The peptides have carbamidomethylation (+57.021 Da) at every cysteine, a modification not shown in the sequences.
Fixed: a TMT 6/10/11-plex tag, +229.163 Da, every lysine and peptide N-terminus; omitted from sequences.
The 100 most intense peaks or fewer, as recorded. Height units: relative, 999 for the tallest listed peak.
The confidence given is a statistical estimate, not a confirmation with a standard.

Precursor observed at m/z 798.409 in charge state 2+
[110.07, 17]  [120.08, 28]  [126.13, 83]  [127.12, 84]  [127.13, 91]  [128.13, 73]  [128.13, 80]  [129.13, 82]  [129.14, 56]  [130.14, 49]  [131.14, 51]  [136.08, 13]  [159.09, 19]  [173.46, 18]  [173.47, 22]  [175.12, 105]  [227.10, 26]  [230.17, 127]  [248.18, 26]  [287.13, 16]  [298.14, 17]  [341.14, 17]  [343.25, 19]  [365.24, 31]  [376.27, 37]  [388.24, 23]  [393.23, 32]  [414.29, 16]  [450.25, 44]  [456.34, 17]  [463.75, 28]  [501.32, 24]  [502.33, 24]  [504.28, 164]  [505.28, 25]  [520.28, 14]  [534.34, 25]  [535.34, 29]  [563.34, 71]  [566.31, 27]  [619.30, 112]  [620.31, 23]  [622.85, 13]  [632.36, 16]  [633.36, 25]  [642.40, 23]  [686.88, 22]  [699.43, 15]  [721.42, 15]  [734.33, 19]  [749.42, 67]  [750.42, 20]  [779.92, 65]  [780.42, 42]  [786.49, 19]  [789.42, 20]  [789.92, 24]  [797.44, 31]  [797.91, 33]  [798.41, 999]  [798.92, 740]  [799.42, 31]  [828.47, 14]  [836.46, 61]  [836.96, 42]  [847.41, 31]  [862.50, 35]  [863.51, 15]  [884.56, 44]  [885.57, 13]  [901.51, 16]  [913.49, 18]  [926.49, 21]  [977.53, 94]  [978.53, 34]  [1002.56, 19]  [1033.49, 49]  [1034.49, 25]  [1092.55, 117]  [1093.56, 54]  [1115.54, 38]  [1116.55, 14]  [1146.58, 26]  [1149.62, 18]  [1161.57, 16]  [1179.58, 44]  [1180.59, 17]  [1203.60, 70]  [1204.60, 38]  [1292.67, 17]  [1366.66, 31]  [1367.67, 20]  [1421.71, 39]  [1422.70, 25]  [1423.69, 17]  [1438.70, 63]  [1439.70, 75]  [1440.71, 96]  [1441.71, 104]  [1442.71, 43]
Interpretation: YGLWLDDSLER [highly likely, 90%]
Formula: C70[13C]4H111N16[15N]O22
Explained intensity: 73%
Bond coverage: 10 of 10
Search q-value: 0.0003
Organism: Chaetomium thermophilum
Ion assignments: 126.13 reporter; 127.12 reporter; 127.13 reporter; 128.13 reporter; 128.13 reporter; 129.13 reporter; 129.14 reporter; 130.14 reporter; 131.14 reporter; 136.08 Imm-Y; 159.09 Imm-W; 175.12 y1; 230.17 cleaved tag; 287.13 y2-NH3; 365.24 a1; 393.23 b1; 450.25 b2; 504.28 y4; 505.28 y4 iso1; 535.34 a3; 563.34 b3; 619.30 y5; 620.31 y5 iso1; 721.42 a4; 734.33 y6; 749.42 b4; 750.42 b4 iso1; 789.42 precursor-H2O++; 789.92 precursor-H2O++ iso1; 798.41 precursor++; 798.92 precursor++ iso1; 799.42 precursor++ iso2; 847.41 y7; 862.50 b5; 863.51 b5 iso1; 977.53 b6; 978.53 b6 iso1; 1033.49 y8; 1034.49 y8 iso1; 1092.55 b7; 1093.56 b7 iso1; 1146.58 y9; 1161.57 b8-H2O; 1179.58 b8; 1180.59 b8 iso1; 1203.60 y10; 1204.60 y10 iso1; 1292.67 b9; 1421.71 b10; 1422.70 b10 iso1

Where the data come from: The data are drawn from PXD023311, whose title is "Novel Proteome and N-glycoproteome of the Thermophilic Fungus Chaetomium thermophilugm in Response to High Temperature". Biological source: Thermochaetoides thermophila. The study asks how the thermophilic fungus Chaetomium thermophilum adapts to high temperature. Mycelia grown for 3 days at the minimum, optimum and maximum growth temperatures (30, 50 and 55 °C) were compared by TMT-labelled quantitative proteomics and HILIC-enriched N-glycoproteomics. Sample conditions: strain: CGMCC 3.17990; material: mycelium; medium: CCM medium; time: 3 days growth; temperature: 30, 50 and 55 °C mixed in one TMT set; fraction: 13. Cleaved with trypsin. Instrument: Q Exactive Plus, HCD.